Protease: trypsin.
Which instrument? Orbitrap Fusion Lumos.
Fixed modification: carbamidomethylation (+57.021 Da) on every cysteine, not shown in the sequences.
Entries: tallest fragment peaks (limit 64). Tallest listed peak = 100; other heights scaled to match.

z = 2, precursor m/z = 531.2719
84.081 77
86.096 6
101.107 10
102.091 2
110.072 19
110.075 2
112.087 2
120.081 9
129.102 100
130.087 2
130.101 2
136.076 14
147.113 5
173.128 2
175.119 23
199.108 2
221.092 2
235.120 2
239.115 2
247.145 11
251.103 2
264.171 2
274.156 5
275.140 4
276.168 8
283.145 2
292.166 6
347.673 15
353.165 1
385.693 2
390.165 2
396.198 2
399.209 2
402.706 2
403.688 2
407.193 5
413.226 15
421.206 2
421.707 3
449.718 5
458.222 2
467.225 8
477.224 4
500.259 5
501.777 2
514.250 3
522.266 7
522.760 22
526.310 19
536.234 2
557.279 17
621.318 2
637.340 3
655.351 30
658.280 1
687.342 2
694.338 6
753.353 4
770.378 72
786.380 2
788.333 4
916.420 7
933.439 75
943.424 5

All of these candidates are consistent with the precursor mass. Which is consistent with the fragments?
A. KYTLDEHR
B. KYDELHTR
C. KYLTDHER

The answer is B.

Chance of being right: 0.99
Peak labels:
84.081 immonium K-NH3
86.096 immonium L/I
101.107 a1
110.072 immonium H
112.087 immonium R-NH3
136.076 immonium Y
175.119 y1
239.115 internal HT
264.171 a2
274.156 b2-H2O
275.140 b2-NH3
276.168 y2
292.166 b2
385.693 y6(2+)
390.165 b3-NH3
396.198 y3-NH3
407.193 b3
413.226 y3
458.222 y7-H2O(2+)
467.225 y7(2+)
522.266 p-H2O(2+)
522.760 p-NH3(2+)
526.310 y4
536.234 b4
637.340 y5-H2O
655.351 y5
753.353 y6-NH3
770.378 y6
786.380 b6
916.420 y7-NH3
933.439 y7
Another precursor seems to contribute: YGFHGTSHR [z=2] - b2 221.092, y3 399.209, y4 500.259, y5 557.279, y6 694.338